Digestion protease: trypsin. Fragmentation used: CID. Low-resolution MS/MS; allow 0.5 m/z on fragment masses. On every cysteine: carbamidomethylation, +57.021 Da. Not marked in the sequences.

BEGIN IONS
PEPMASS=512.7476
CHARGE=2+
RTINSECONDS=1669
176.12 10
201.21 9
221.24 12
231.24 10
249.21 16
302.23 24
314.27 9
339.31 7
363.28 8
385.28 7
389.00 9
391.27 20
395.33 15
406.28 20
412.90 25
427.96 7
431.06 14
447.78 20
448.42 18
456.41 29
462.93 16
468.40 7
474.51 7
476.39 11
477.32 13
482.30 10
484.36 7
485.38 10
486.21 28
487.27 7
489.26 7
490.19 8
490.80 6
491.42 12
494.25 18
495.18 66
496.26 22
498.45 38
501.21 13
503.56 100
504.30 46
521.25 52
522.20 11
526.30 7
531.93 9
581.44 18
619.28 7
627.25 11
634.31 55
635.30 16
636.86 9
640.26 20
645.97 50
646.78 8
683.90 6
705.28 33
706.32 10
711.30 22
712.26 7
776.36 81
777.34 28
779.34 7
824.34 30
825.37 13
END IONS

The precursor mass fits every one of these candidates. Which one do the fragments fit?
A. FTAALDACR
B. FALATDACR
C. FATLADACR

Choice A (FTAALDACR). Looking at matched b and y ions, we get 10 for A, 4 for B and 5 for C.

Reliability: 0.99
Fragment ions:
221.24,a2
249.21,b2
302.23,b3-H2O
363.28,a4
391.27,b4
406.28,y3
486.21,b5-H2O
487.27,b5-H2O isotope
503.56,precursor-H2O++
521.25,y4
522.20,y4 isotope
619.28,b6
634.31,y5
635.30,y5 isotope
705.28,y6
706.32,y6 isotope
776.36,y7
777.34,y7 isotope